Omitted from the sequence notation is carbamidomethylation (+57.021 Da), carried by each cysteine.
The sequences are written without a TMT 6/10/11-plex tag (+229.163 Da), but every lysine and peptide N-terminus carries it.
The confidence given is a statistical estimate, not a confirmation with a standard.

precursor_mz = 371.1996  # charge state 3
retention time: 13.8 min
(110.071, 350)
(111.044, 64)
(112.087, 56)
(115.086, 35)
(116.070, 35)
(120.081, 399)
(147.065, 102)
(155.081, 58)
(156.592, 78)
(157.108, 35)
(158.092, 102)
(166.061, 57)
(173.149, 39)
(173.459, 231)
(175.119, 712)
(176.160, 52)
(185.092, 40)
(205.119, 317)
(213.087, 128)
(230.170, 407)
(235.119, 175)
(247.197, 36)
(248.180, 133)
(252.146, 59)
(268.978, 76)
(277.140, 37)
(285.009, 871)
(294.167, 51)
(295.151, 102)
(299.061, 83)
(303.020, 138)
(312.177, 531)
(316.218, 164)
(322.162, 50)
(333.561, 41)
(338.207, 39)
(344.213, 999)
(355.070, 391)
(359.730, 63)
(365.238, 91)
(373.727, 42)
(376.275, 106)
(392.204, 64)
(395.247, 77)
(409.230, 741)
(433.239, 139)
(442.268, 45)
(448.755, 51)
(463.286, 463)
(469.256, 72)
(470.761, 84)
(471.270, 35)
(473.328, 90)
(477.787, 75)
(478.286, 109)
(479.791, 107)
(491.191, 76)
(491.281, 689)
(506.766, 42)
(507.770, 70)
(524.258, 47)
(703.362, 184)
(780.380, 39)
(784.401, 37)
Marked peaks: 110.071: immonium H; 112.087: immonium R-NH3; 120.081: immonium F; 156.592: y2^2; 157.108: y1-H2O; 158.092: y1-NH3; 175.119: y1; 185.092: int(PD-CO); 205.119: y3^2; 213.087: int(PD); 230.170: intact tag; 235.119: int(PH); 294.167: y2-H2O; 295.151: y2-NH3; 312.177: y2; 316.218: a1; 344.213: b1; 392.204: y3-NH3; 409.230: y3; 463.286: a2; 491.281: b2; 524.258: y4; 703.362: b4
Peptide call: NFPDPHR
Assignment confidence: near certain, 99%
Modified residues: only the fixed ones
Chemical formula: C47[13C]4H75N14[15N]O13
Theoretical neutral mass: 1110.5773 Da
Error: -0.3 ppm
Bond coverage: 6 of 6
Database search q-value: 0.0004
Protein's organism: Homo sapiens
Measured neutral mass: 1110.577 Da
Order not fixed by the main ion series: none

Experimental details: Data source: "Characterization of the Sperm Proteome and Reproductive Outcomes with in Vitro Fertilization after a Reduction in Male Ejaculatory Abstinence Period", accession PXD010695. Sample: Homo sapiens. Sample details: material: sperm from semen; clinical group: normal. Proteolysis was carried out with trypsin. How were the spectra acquired? On Orbitrap Fusion, using HCD.